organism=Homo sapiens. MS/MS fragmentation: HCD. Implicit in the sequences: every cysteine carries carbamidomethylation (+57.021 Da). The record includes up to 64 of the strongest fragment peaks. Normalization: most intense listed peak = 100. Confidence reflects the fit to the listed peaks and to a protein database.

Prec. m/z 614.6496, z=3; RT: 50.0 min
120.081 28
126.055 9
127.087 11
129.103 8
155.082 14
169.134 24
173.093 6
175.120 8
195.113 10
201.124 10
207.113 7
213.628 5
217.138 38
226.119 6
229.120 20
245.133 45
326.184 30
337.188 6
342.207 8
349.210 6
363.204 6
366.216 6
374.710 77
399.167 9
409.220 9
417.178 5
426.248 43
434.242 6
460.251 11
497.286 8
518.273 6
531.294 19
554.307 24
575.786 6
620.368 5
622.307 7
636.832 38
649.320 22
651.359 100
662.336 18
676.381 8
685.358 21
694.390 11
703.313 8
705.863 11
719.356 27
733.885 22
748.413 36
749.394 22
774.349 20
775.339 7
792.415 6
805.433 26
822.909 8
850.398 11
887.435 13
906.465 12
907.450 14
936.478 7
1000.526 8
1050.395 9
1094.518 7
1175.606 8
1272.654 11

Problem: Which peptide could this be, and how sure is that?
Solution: LMMPPPPAAMGPPGAPPGR
Probability correct: 0.99

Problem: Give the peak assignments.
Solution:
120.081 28 ?
126.055 9 ?
127.087 11 GP-CO internal
129.103 8 ?
155.082 14 GP internal
169.134 24 ?
173.093 6 ?
175.120 8 y1
195.113 10 PP internal
201.124 10 ?
207.113 7 ?
213.628 5 y4++
217.138 38 a2
226.119 6 PGA internal
229.120 20 ?
245.133 45 b2
326.184 30 y7++
337.188 6 PPAA internal
342.207 8 ?
349.210 6 ?
363.204 6 PPPA internal
366.216 6 ?
374.710 77 y8++
399.167 9 ?
409.220 9 y4-NH3
417.178 5 ?
426.248 43 y4
434.242 6 PPPAA internal
460.251 11 ?
497.286 8 y5
518.273 6 ?
531.294 19 PPPPAA internal
554.307 24 y6
575.786 6 ?
620.368 5 ?
622.307 7 ?
636.832 38 y14++
649.320 22 b6-H2O
651.359 100 y7
662.336 18 ?
676.381 8 ?
685.358 21 y15++
694.390 11 ?
703.313 8 ?
705.863 11 ?
719.356 27 ?
733.885 22 y16++
748.413 36 y8
749.394 22 ?
774.349 20 ?
775.339 7 ?
792.415 6 ?
805.433 26 y9
822.909 8 ?
850.398 11 ?
887.435 13 ?
906.465 12 b9
907.450 14 ?
936.478 7 y10
1000.526 8 ?
1050.395 9 ?
1094.518 7 b11
1175.606 8 y13
1272.654 11 y14

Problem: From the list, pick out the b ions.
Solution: b2, b9 and b11.